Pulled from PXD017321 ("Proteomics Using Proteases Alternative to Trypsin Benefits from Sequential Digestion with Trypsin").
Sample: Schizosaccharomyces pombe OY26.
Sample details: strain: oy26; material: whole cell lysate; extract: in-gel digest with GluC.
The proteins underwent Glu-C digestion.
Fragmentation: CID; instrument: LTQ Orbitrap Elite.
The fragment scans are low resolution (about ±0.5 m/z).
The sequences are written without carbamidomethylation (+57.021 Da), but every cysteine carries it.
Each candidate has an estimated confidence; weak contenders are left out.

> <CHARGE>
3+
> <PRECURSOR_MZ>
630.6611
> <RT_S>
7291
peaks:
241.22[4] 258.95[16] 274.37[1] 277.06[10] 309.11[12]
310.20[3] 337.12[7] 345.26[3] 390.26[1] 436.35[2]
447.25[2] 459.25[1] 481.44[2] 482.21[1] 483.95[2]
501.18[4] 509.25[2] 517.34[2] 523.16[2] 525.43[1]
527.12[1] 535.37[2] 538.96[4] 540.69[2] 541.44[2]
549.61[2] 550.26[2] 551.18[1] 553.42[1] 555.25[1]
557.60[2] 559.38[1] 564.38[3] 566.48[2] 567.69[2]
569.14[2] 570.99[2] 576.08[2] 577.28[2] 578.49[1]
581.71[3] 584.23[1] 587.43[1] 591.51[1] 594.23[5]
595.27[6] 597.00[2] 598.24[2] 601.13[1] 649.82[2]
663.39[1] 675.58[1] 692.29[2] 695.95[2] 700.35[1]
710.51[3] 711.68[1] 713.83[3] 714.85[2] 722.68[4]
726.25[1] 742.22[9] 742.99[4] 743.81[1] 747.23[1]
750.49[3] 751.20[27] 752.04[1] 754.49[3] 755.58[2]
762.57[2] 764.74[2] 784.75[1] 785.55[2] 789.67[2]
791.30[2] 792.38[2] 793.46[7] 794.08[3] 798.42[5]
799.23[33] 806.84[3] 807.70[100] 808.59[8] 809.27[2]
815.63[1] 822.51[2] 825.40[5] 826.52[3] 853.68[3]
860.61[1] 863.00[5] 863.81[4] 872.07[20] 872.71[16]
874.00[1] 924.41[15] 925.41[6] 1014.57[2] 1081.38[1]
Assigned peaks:
  277.06 y2+ +EE
  447.25 y4+ +GI
  594.23 y5+ +F
  924.41 y8+ +NDT
  345.26 b3+ +CLA
  754.49 b7+
  751.20 b14++
  807.70 b15++ +I
  872.07 b16++ +E
  258.95 y2-H2O+
  792.38 y7-H2O+
  799.23 b15-NH3++
  742.22 b14-H2O++ or b14-NH3++
  755.58 b7+ iso1
  925.41 y8+ iso1
Matches:
#1 CLAPLAKVINDTFGIEE (confidence 0.99)
Observed mass: 1888.961 Da | Peptide ends: one end was not made by the enzyme | Residues whose order the peaks leave open: C1-A3, P4-K7, V8-I9, N10-T12